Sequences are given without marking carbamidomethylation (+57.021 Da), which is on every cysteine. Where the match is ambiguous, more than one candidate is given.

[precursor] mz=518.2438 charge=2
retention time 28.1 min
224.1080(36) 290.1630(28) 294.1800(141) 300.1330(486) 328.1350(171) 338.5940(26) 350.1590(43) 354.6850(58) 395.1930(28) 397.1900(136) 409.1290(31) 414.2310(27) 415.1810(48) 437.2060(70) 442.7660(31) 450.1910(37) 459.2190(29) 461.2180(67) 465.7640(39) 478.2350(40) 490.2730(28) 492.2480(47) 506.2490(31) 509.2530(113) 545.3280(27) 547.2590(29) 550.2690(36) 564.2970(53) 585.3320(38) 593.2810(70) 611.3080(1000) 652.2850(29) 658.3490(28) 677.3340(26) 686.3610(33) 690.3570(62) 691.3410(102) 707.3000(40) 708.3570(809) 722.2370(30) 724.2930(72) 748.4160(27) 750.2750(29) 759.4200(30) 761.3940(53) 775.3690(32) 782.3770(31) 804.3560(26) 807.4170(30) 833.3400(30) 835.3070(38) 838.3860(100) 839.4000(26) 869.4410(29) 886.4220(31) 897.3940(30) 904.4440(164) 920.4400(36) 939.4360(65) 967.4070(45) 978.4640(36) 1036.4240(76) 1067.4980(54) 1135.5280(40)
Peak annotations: {"294.1800": "y2 +FK", "611.3080": "y5 +TTD", "708.3570": "y6 +P", "354.6850": "y6++", "807.4170": "y7 +V", "904.4440": "y8 +N(-nh3)", "328.1350": "b3 +MN(-nh3)V", "492.2480": "y4-H2O", "690.3570": "y6-H2O", "691.3410": "y6-NH3", "886.4220": "y8-H2O", "724.2930": "b7-H2O", "300.1330": "a3", "395.1930": "int. N(-nh3)VPT", "415.1810": "int. PTTD"}
Possible sequences:
1) MN(-nh3)VPTTDFK (confidence 75%)
Observed mass: 1034.473 Da

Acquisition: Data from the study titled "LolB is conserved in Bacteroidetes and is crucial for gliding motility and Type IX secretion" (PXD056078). The sample comes from Flavobacterium johnsoniae. Membranes pelleted by ultracentrifugation, inner membrane solubilized with N-lauroylsarcosine; FASP trypsin digestion; nanoElute2 60 min gradient, C18 25 cm column; timsTOF Pro PASEF; PEAKS label-free quantification. The proteins had been digested by trypsin. Run on timsTOF Pro.